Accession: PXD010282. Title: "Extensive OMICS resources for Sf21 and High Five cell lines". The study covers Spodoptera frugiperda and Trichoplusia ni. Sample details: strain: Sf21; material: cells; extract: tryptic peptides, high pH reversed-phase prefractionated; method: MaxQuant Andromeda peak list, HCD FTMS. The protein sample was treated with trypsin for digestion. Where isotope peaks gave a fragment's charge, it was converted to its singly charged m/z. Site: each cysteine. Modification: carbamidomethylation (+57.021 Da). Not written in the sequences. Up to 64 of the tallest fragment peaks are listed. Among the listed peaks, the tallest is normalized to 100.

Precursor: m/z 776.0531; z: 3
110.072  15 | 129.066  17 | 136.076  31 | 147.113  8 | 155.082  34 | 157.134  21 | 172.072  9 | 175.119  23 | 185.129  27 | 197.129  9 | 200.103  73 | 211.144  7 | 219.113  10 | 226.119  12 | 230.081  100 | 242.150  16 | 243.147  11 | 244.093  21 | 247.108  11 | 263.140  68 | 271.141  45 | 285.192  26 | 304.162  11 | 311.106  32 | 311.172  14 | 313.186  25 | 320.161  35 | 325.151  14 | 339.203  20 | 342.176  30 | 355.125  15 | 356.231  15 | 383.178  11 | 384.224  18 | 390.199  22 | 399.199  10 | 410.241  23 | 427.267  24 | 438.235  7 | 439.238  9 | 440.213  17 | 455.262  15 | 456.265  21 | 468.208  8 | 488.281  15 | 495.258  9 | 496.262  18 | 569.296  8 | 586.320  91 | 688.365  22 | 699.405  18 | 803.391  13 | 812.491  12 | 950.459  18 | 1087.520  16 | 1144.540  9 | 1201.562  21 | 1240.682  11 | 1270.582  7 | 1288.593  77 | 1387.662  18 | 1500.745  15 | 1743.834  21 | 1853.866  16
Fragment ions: y1 175.12, y2 304.16, y4 488.28, y6 688.37, y7 803.39, y8 950.46, y9 1087.52, y10 1144.54, y11 1201.56, y12 1288.59, y13 1387.66, y14 1500.75, y17 1743.83, b2 129.07, b3 200.10, b4 313.19, b5 384.22, b6 455.26, y12-H2O 1270.58, y18-H2O 1853.87, a4 285.19, a5 356.23, a6 427.27, GAL internal 242.15, GAD internal 244.09, AAQ internal 271.14, immonium H 110.07
Peptide call: AGALAAQGADLVSGGHFDAEAIER
How sure: 99%
Molecular formula: C99H156N30O35
Theoretical neutral mass: 2325.1349 Da
Error: +1.1 ppm
Bond coverage: 18 of 23
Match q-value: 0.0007
Species: Spodoptera frugiperda
Precursor neutral mass: 2325.137 Da
Order not shown by the fragments: A1-G2, G8-D10, A19-E20, A21-I22